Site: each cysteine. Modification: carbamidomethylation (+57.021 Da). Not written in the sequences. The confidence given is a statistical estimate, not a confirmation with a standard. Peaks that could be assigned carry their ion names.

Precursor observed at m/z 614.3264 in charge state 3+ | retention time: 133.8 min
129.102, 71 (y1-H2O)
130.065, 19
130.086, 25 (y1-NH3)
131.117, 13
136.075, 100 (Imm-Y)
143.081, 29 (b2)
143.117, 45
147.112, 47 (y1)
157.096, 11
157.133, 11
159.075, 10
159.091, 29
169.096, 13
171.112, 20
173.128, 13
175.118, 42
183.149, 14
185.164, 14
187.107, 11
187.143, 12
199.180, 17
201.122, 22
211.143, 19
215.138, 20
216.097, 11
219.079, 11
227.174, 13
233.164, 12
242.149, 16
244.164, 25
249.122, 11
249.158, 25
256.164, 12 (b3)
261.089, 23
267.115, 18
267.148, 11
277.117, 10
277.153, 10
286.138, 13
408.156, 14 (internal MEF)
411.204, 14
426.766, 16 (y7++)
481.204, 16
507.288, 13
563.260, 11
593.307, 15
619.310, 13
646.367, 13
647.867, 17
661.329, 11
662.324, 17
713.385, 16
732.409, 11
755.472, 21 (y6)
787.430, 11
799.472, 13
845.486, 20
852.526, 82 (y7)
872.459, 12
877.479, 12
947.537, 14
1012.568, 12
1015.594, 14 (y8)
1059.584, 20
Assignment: AALYMEFYPPLRIEK (very high)
PTMs: none; Calculated mass: 1839.9593 Da; Error: -1.1 ppm; Intensity explained: 34%; Bonds covered: 6 of 14; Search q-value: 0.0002; Protein match: Amine oxidase (LOC115589981, A0A671U7Z9); Organism: Sparus aurata; Measured neutral mass: 1839.957 Da; Residues the ladder does not order: Y4-F7, P10-E14

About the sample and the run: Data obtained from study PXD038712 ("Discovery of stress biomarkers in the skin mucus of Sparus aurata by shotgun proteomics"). Sample from Sparus aurata. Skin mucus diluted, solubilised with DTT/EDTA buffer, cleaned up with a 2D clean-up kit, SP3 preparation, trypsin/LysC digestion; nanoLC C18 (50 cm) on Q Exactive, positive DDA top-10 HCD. Recorded for this sample: material: skin mucus; treatment: hypoxia. Proteins were subjected to digestion with trypsin. Acquisition was done on Q Exactive.